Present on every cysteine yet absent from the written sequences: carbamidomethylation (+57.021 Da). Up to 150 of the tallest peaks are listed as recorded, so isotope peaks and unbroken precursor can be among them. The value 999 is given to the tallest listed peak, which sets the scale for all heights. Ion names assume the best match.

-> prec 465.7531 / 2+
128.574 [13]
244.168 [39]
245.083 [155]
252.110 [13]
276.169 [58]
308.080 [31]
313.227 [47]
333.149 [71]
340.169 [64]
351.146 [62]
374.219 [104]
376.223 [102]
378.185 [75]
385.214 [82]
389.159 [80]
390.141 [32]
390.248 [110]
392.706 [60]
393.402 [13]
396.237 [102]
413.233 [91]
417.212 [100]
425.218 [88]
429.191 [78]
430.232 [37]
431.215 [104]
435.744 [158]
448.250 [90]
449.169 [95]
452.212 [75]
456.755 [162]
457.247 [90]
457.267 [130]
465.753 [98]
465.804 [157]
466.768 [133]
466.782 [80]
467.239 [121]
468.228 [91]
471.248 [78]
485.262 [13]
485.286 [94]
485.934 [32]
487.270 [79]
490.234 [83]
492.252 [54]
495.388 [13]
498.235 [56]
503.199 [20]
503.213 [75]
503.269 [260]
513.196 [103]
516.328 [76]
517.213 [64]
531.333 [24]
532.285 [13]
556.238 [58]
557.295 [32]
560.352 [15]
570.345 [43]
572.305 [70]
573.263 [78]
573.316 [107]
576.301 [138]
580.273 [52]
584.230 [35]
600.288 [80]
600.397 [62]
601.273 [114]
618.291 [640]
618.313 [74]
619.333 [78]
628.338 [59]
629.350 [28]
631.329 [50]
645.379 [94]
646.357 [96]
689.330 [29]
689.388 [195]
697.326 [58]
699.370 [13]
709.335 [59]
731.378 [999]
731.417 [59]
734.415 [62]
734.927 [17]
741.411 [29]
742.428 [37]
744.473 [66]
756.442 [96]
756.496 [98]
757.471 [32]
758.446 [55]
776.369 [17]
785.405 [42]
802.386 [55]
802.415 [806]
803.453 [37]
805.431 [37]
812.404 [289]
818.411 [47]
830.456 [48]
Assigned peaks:
* 374.219 = y3
* 618.291 = y5
* 731.378 = y6
* 802.415 = y7
* 313.227 = b3
* 557.295 = b5
* 628.338 = b6
* 392.706 = y7-H2O^2
* 456.755 = p-H2O^2
* 457.247 = p-NH3^2
Best hit: KALDEAQR
Chance of being right: 95%
Formula: C38H67N13O14; Calculated mass: 929.4930 Da; Mass error: -1.5 ppm; Intensity explained: 31%; Bonds covered: 5 of 7; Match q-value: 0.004; Precursor neutral mass: 929.492 Da

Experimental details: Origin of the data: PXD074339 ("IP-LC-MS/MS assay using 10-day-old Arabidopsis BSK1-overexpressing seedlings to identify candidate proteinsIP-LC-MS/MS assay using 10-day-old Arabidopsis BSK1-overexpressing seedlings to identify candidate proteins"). Species: Arabidopsis thaliana. Sample conditions: material: seedlings; time: 10 days; extract: anti-GFP immunoprecipitation. Proteins were cut into peptides with trypsin. Fragmentation was carried out by CID, with timsTOF Pro as the instrument.